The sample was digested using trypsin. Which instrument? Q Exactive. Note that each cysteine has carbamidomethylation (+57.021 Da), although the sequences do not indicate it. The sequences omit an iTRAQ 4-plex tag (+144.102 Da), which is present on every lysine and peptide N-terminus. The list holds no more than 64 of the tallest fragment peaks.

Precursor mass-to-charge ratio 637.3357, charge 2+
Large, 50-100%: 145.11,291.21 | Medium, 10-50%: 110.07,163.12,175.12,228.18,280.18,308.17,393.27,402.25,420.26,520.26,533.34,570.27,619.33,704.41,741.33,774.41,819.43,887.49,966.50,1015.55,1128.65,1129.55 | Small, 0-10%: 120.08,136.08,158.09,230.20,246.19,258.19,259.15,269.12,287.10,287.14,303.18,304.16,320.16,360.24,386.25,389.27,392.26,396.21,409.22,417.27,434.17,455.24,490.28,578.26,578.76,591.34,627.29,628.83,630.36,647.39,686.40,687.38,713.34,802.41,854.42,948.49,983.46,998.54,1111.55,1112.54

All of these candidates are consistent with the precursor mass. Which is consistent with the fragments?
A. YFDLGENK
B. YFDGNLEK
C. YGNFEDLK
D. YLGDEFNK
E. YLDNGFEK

Select B (YFDGNLEK). The counts of b and y ions that match are 8 for A, 14 for B, 5 for C, 4 for D and 6 for E.

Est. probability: 99%
Fragment annotation: 120.08 is imm F, 136.08 is imm Y, 145.11 is cleaved tag, 280.18 is a(1), 287.10 is internal DGN, 291.21 is y(1), 308.17 is b(1), 402.25 is y(2)-H2O, 420.26 is y(2), 434.17 is internal FDGN, 455.24 is b(2), 533.34 is y(3), 570.27 is b(3), 627.29 is b(4), 628.83 is p-NH3 2+, 630.36 is y(4)-NH3, 647.39 is y(4), 686.40 is y(5)-H2O, 687.38 is y(5)-NH3, 704.41 is y(5), 713.34 is a(5), 741.33 is b(5), 802.41 is y(6)-NH3, 819.43 is y(6), 854.42 is b(6), 948.49 is y(7)-H2O, 966.50 is y(7), 983.46 is b(7)